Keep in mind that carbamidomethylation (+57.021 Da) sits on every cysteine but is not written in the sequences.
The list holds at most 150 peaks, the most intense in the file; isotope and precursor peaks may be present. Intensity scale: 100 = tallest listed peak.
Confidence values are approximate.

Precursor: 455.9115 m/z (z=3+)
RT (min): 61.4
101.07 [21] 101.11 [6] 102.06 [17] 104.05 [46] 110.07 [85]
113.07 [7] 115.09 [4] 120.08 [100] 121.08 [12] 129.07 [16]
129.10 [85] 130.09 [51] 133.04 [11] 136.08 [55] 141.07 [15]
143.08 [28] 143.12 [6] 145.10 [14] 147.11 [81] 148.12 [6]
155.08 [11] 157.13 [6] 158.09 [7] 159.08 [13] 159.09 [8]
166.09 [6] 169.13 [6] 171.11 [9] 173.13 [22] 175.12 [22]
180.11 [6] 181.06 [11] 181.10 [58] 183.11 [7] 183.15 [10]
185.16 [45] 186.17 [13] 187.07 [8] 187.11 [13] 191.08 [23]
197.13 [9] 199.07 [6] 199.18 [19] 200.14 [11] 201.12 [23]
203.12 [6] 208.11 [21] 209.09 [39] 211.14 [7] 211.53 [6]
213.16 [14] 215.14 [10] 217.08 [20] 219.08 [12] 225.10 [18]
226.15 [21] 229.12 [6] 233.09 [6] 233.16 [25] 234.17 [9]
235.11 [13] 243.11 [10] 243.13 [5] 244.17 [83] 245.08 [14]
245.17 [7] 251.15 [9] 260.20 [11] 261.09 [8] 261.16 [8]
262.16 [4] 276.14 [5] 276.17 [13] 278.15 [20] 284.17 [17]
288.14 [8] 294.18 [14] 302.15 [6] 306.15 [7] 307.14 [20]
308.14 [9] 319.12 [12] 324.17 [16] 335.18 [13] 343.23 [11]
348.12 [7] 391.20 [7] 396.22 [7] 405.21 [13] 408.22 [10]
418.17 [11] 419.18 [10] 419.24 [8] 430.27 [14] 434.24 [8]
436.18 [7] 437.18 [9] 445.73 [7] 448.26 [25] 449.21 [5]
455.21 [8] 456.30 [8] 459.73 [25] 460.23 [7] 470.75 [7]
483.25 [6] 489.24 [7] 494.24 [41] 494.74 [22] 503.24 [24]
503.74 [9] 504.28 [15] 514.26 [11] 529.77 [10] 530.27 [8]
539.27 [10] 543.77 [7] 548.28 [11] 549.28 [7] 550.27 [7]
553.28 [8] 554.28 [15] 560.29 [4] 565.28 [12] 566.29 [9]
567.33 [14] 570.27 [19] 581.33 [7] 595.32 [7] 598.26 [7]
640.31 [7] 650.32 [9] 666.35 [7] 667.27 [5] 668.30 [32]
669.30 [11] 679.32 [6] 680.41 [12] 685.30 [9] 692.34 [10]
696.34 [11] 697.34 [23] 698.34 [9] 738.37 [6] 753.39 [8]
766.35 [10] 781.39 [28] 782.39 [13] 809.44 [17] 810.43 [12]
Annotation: 110.07 [imm(H)] | 129.10 [y1-H2O] | 244.17 [y2] | 147.11 [y1] | 130.09 [y1-NH3] | 104.05 [imm(M)] | 209.09 [b2-NH3] | 668.30 [b6-H2O] | 781.39 [b7-H2O] | 459.73 [b8-H2O++] | 503.24 [b9-H2O++] | 101.07 [a1] | 208.11 [b2-H2O] | 226.15 [y2-H2O] | 102.06 [imm(E)] | 809.44 [y7] | 284.17 [y5++] | 324.17 [int(HSV)] | 430.27 [y4] | 567.33 [y5] | 782.39 [b7-H2O isotope] | 680.41 [y6] | 343.23 [y3] | 669.30 [b6-H2O isotope] | 514.26 [y9++] | 539.27 [b5-H2O] | 408.22 [b4-H2O] | 503.74 [b9-H2O++ isotope] | 553.28 [b10-NH3++] | 470.75 [y8++] | 306.15 [int(HSV-H2O)] | 396.22 [y7-H2O++] | 460.23 [b8-H2O++ isotope] | 348.12 [int(SME)] | 245.17 [y2 isotope] | 148.12 [y1 isotope] | 101.11 [imm(K)]
Possible identities:
* QPLSMELHSVPK, secure
Formula: C60H100N16O18S
Precursor error: +0.3 ppm
Intensity explained: 38%
Order not shown by the fragments: Q1-L3

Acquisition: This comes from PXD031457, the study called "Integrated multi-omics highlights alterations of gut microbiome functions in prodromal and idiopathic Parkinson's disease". Conditions of this sample: organism: human gut metagenome; material: feces. Protease for the digest: trypsin. Instrument | Q Exactive HF.